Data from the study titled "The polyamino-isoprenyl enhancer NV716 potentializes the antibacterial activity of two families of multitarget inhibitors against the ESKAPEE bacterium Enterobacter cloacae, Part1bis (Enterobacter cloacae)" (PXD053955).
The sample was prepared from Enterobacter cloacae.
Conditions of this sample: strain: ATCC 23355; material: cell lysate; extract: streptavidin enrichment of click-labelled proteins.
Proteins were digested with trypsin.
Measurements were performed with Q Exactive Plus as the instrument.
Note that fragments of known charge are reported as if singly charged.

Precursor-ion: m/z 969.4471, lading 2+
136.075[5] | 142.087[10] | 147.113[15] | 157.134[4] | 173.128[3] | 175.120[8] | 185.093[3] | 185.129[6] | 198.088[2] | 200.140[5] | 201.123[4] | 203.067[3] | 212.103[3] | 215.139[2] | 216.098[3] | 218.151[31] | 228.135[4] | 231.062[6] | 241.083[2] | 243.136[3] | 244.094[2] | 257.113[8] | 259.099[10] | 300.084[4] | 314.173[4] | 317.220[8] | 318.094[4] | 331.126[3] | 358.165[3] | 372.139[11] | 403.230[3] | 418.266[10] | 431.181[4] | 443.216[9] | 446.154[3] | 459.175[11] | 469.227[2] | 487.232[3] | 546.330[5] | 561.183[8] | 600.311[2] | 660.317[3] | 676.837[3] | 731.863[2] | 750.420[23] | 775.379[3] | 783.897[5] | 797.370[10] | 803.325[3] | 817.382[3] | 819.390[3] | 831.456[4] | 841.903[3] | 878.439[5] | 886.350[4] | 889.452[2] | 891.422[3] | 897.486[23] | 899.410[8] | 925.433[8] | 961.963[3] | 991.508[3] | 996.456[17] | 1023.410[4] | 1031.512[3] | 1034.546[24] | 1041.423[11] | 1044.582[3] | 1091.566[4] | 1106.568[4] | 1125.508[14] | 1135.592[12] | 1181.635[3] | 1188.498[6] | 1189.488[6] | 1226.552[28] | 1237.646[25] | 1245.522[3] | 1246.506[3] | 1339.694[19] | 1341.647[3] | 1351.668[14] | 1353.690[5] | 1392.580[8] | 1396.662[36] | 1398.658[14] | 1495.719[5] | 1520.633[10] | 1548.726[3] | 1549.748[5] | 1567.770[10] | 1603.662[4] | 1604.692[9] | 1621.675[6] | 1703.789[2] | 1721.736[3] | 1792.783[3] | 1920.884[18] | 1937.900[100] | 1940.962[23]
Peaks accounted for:
mz,ion
142.09,b1
147.11,y1
200.14,y2-H2O
201.12,y2-NH3
218.15,y2
257.11,b2
300.08,int. DDS-H2O
317.22,y3
318.09,int. DDS
331.13,int. DSQ
372.14,b3
418.27,y4
431.18,a4
446.15,int. DDSQ
459.18,b4
487.23,int. TTHF
546.33,y5
731.86,y13-NH3²⁺
750.42,y7
775.38,y14-NH3²⁺
886.35,b8-H2O
897.49,y8
1023.41,b9-H2O
1034.55,y9
1041.42,b9
1135.59,y10
1188.50,b10
1245.52,b11
1351.67,y12
1392.58,b12
1520.63,b13
1548.73,y14-H2O
1549.75,y14-NH3
1603.66,b14-H2O
1621.68,b14
1937.90,prec
Best hit: (ac)-VDDSQDTTHFGFQTVAK
Match confidence: confident
Competing matches: none
PTMs: acetylation on the N-terminus
Calculated mass: 1936.8803 Da
Error: -0.3 ppm
Bond coverage: 15 of 16
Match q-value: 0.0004